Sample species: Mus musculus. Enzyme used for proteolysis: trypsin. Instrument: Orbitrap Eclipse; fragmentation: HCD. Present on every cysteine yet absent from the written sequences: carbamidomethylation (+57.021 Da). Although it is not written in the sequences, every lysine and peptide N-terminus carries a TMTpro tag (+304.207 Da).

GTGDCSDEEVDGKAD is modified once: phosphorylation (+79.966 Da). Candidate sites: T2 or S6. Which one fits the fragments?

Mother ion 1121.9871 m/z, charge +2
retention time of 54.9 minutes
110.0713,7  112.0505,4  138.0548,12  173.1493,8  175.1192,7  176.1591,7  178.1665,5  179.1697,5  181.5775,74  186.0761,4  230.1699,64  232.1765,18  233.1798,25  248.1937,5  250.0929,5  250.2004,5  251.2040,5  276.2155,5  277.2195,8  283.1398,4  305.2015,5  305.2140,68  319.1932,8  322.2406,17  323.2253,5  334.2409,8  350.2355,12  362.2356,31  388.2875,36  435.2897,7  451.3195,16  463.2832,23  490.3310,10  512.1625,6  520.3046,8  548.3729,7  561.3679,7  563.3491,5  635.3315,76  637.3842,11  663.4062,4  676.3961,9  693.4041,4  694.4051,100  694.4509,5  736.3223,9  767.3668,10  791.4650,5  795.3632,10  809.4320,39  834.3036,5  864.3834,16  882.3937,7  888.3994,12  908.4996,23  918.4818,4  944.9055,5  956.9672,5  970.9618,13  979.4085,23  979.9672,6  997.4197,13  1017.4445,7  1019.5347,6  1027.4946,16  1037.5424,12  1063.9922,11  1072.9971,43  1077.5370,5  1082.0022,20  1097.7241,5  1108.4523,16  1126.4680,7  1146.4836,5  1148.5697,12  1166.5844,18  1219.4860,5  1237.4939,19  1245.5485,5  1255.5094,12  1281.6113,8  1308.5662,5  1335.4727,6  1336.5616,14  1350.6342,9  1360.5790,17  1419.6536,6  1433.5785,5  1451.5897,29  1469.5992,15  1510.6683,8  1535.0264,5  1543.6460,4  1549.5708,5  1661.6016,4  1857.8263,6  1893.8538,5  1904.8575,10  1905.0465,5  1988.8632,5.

On the basis of b2 at 463.2832, b4 at 635.3315 and b5 at 795.3632, the site that fits is S6, not T2. Localized to S6: GTGDCS[Phospho]DEEVDGKAD.

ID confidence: very strong
Peak identities:
305.2140,intact tag
334.2409,a1
362.2356,b1
435.2897,a2
463.2832,b2
490.3310,internal GK
520.3046,b3
561.3679,internal GKA
635.3315,b4
637.3842,y3
676.3961,y4-H2O
694.4051,y4
767.3668,a5
795.3632,b5
809.4320,y5
864.3834,b6-H3PO4
908.4996,y6
970.9618,b13-H3PO4^2
979.4085,b7-H3PO4
1019.5347,y7-H2O
1037.5424,y7
1072.9971,precursor-H3PO4^2
1108.4523,b8-H3PO4
1148.5697,y8-H2O
1166.5844,y8
1237.4939,b9-H3PO4
1281.6113,y9
1335.4727,b9
1336.5616,b10-H3PO4
1350.6342,y10-H3PO4
1451.5897,b11-H3PO4
1510.6683,y11-H3PO4
1549.5708,b11